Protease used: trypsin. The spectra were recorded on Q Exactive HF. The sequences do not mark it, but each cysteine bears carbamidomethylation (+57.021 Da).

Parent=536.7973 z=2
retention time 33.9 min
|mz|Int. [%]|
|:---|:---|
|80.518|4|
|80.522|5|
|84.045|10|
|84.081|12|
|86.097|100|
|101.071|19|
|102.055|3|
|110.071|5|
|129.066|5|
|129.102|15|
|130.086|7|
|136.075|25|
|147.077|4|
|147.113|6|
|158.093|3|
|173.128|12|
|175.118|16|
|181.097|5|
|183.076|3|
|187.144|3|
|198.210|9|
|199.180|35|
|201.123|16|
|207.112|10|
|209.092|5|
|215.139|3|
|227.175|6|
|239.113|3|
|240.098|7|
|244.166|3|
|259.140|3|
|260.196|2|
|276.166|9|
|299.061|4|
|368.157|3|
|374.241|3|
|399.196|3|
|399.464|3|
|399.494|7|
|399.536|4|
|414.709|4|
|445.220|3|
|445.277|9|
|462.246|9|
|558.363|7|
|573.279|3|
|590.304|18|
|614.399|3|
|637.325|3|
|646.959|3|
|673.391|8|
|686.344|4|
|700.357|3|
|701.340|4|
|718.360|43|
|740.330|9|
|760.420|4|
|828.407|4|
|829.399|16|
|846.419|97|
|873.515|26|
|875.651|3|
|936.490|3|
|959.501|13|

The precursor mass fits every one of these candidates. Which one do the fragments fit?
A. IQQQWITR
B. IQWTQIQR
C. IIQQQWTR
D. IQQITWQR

Choice C, IIQQQWTR. b and y ions matched in the spectrum: 3 for A, 2 for B, 8 for C and 3 for D.

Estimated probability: 0.99
Marked peaks:
86.097 → imm. L/I
846.419 → y6+
718.360 → y5+
199.180 → a2+
101.071 → imm. Q
590.304 → y4+
175.118 → y1+
829.399 → y6-NH3+
959.501 → y7+
84.045 → imm. Q-NH3
462.246 → y3+
276.166 → y2+
227.175 → b2+
701.340 → y5-NH3+
414.709 → y6-H2O++
828.407 → y6-H2O+
573.279 → y4-NH3+
259.140 → y2-NH3+
445.220 → y3-NH3+
158.093 → y1-NH3+
700.357 → y5-H2O+
Likely interfering peptide: EPSSDIANLK (2+, m/z 537.28): y1+ 147.113, y2+ 260.196, y3+ 374.241, y4+ 445.277, y5+ 558.363, y6+ 673.391, y7+ 760.420